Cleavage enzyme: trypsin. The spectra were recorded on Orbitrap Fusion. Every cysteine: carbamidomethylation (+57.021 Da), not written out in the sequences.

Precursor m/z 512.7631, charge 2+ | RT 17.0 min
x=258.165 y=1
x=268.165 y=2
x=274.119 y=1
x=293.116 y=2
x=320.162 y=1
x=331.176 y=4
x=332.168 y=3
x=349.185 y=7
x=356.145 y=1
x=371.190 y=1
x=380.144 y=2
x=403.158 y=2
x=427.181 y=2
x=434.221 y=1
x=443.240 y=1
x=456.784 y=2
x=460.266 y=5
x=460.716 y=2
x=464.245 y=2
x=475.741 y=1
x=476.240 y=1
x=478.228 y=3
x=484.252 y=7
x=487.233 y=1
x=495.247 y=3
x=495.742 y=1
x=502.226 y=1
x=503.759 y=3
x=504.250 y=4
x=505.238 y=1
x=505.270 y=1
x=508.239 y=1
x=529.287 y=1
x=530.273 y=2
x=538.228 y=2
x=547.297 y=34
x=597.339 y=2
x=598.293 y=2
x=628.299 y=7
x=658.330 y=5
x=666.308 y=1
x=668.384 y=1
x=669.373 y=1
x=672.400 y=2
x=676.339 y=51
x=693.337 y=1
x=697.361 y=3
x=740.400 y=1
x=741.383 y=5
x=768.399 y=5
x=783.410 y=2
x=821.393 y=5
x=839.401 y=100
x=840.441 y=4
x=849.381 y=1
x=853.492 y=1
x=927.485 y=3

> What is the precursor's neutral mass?
First m/z − 1.00728, then × 2: 1023.512 Da.

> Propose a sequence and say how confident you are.
GKYESWVR
Reliability: 99%

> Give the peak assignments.
274.119 [int(SW)], 331.176 [b3-H2O], 349.185 [b3], 380.144 [int(YES)], 403.158 [int(ESW)], 443.240 [y3-NH3], 460.266 [y3], 475.741 [y7-NH3²⁺], 478.228 [b4], 484.252 [y7²⁺], 502.226 [int(ESWV)], 503.759 [p-H2O²⁺], 504.250 [p-NH3²⁺], 508.239 [int(KYES)], 529.287 [y4-H2O], 530.273 [y4-NH3], 547.297 [y4], 658.330 [y5-H2O], 676.339 [y5], 821.393 [y6-H2O], 839.401 [y6]

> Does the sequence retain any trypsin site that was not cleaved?
Missed cleavages: 1; C-terminal to K2.

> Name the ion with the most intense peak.
m/z 839.401 is assigned as y6, that is, the last 6 residues (YESWVR), charge 1+.

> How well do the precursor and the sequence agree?
Computed m/z 512.7642, giving -2.1 ppm error.

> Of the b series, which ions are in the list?
b3 and b4.